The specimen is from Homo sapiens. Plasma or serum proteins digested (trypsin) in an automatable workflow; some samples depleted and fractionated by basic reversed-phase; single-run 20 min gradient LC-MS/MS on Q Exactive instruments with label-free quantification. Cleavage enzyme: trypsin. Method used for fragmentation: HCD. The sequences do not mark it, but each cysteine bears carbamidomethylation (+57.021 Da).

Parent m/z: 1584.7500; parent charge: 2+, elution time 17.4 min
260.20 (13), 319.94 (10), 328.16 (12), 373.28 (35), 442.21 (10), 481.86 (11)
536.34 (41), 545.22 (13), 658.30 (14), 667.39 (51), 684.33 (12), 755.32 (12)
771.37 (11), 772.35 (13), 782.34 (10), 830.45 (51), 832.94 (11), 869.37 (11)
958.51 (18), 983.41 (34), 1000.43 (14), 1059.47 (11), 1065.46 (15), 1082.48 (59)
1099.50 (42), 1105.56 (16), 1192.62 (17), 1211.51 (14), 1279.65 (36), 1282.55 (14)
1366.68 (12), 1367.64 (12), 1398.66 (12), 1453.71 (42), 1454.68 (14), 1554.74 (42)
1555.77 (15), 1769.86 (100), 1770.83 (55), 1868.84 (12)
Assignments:
- 260.20: y2
- 328.16: internal-NNV
- 373.28: y3
- 442.21: internal-NNNV
- 536.34: y4
- 545.22: b5
- 658.30: b6
- 667.39: y5
- 755.32: b7-NH3
- 772.35: b7
- 830.45: y6
- 869.37: b8-NH3
- 958.51: y7
- 983.41: b9-NH3
- 1000.43: b9
- 1082.48: b10-NH3
- 1099.50: b10
- 1105.56: y8
- 1192.62: y9
- 1211.51: b11-NH3
- 1279.65: y10
- 1282.55: b12-NH3
- 1366.68: y11
- 1367.64: y24-H2O^2
- 1398.66: b13
- 1453.71: y12
- 1554.74: y13
- 1769.86: y15
Call: NSVDELNNNVEAVSQTSSSSFQYMYLLK via the M+1 peak (strong, 90%)
Modified residues: none | Molecular formula: C136H211N35O50S | Calculated monoisotopic mass: 3166.4765 Da | Matched intensity: 80% | Cleavages seen: 18 of 27 | Protein match: Fibrinogen beta chain (FGB, P02675) | Position in protein: 125-152 | Species: Homo sapiens | Order taken from the database: N1-E5, E11-V13, S14-Q15, L27-K28